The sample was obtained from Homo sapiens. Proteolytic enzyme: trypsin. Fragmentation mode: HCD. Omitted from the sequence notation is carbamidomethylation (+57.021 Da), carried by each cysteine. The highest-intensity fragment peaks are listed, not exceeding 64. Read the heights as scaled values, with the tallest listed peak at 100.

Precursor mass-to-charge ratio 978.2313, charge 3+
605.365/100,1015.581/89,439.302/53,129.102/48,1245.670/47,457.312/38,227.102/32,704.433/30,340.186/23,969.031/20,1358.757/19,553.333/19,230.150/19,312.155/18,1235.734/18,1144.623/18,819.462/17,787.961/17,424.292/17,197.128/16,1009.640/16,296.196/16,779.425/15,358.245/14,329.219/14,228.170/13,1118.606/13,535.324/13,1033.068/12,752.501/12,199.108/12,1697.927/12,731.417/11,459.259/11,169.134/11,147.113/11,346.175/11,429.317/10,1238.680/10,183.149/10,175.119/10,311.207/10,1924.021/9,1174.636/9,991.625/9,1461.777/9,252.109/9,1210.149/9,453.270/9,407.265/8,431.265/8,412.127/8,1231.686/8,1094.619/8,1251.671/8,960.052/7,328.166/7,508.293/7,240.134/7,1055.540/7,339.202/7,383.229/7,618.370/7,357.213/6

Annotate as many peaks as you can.
y1-H2O 129.102
y1 147.113
int. VP-CO 169.134
int. VP 197.128
int. PT 199.108
int. EP 227.102
int. KV 228.170
b2 230.150
int. VPV 296.196
int. TKV-H2O 311.207
int. PVD 312.155
int. PTF-H2O 328.166
int. TKV 329.219
int. VKE-H2O 339.202
int. PEI 340.186
int. PTF 346.175
int. VKE 357.213
b3 358.245
y3 407.265
int. KVPV 424.292
a4 429.317
b4-H2O 439.302
int. PEII 453.270
b4 457.312
int. PTFL 459.259
y9++ 508.293
int. PVVKE 553.333
y5 605.365
b11++ 618.370
y6 704.433
b13++ 731.417
b7 752.501
b14++ 787.961
y7 819.462
b9-H2O 991.625
b9 1009.640
y9 1015.581
y10 1144.623
b11 1235.734
y22++ 1238.680
y11 1245.670
y12 1358.757
y15 1697.927
y17 1924.021

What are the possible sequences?
KTKVPVVKEPEPEIITEPVDVPTFLK (confidence 99%)

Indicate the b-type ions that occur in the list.
b2, b3, b4, b7, b9, b11, b13 and b14.

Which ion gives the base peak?
The ion y5 gives the peak at m/z 605.365; it corresponds to the last 5 residues (PTFLK), charge 1+.